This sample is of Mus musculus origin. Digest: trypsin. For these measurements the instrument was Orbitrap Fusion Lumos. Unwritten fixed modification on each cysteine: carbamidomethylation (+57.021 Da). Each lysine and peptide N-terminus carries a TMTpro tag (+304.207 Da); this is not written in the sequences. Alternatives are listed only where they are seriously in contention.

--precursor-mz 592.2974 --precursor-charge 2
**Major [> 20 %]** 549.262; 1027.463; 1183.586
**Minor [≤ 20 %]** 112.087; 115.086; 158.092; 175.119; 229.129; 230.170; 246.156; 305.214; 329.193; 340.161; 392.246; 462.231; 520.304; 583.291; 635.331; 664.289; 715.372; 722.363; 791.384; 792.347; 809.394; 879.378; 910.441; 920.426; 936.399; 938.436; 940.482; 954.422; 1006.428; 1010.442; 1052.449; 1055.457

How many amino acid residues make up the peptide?
8 residues in total.

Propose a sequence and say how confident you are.
SQDSSEAR
Reliability: high, 99%

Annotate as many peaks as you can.
112.087 Imm-R-NH3, 158.092 y(1)-NH3, 175.119 y(1), 229.129 y(2)-NH3, 246.156 y(2), 305.214 tag ion, 392.246 b(1), 462.231 y(4), 520.304 b(2), 549.262 y(5), 583.291 prec-H2O++, 635.331 b(3), 664.289 y(6), 722.363 b(4), 791.384 b(5)-H2O, 792.347 y(7), 809.394 b(5), 910.441 a(6), 920.426 b(6)-H2O, 938.436 b(6), 1183.586 prec

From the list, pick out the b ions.
b1, b2, b3, b4, b5 and b6.

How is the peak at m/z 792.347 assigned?
The peak at m/z 792.347 is the ion y(7), which here means the last 7 residues (QDSSEAR), charge 1+.

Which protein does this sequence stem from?
G protein-coupled receptor associated sorting protein 3 (Gprasp3, Q6PB60), residues 234 to 241.

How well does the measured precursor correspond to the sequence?
The error is +0.1 ppm, given a calculated m/z of 592.2973.